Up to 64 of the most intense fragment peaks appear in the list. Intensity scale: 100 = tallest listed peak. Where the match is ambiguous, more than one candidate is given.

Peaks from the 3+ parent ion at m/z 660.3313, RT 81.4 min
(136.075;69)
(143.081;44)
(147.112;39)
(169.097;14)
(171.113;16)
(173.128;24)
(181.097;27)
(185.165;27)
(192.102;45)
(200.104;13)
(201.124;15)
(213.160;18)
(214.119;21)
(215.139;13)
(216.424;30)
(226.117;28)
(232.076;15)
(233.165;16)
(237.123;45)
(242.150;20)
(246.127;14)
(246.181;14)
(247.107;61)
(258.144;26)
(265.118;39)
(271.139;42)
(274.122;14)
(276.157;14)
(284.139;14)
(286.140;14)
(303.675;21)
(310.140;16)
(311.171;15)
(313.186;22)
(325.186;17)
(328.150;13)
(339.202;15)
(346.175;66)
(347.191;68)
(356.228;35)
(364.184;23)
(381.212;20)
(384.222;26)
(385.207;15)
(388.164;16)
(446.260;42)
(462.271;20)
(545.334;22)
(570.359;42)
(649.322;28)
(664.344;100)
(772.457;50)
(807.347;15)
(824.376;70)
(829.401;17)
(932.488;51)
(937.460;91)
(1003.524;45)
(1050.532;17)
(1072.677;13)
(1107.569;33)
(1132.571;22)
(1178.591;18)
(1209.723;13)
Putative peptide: YTVLGDPTEAC[+57.0215]LNVVAEK - 99%
Theoretical neutral mass: 1977.9717 Da
Error: +0.2 ppm
Source protein: Cation-transporting P-type ATPase (IGS65_000915, A0AAX1K2Q8)
Location: 410-427
Fragment ions:
(136.075;69) Y immonium
(143.081;44) ?
(147.112;39) y1
(169.097;14) ?
(171.113;16) ?
(173.128;24) ?
(181.097;27) ?
(185.165;27) ?
(192.102;45) ?
(200.104;13) ?
(201.124;15) ?
(213.160;18) ?
(214.119;21) ?
(215.139;13) ?
(216.424;30) ?
(226.117;28) ?
(232.076;15) ?
(233.165;16) ?
(237.123;45) a2
(242.150;20) ?
(246.127;14) ?
(246.181;14) ?
(247.107;61) b2-H2O
(258.144;26) y2-H2O
(265.118;39) b2
(271.139;42) ?
(274.122;14) ?
(276.157;14) y2
(284.139;14) ?
(286.140;14) internal LGD
(303.675;21) ?
(310.140;16) internal PTE-H2O
(311.171;15) ?
(313.186;22) internal NVV
(325.186;17) ?
(328.150;13) internal PTE
(339.202;15) ?
(346.175;66) b3-H2O
(347.191;68) y3
(356.228;35) ?
(364.184;23) b3
(381.212;20) ?
(384.222;26) ?
(385.207;15) internal VLGD
(388.164;16) internal C[+57.0215]LN
(446.260;42) y4
(462.271;20) ?
(545.334;22) y5
(570.359;42) ?
(649.322;28) b6
(664.344;100) ?
(772.457;50) y7
(807.347;15) ?
(824.376;70) ?
(829.401;17) b8-H2O
(932.488;51) y8
(937.460;91) ?
(1003.524;45) y9
(1050.532;17) ?
(1072.677;13) ?
(1107.569;33) ?
(1132.571;22) y10
(1178.591;18) ?
(1209.723;13) ?
Likely also present: AAAGIIC[+57.0215]PWFSK (2+, m/z 660.84): 143.081 (b2); 214.119 (b3); 271.139 (b4); 381.212 (y3); 384.222 (b5); 664.344 (y5); 824.376 (y6); 937.460 (y7); 1107.569 (y9)

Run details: Sampled organism(s): Streptococcus mutans serotype C. Conditions of this sample: material: cytoplasmic membrane; medium: Terleckyj defined medium; genotype: wild type. enzyme=trypsin. Instrument used: Q Exactive HF.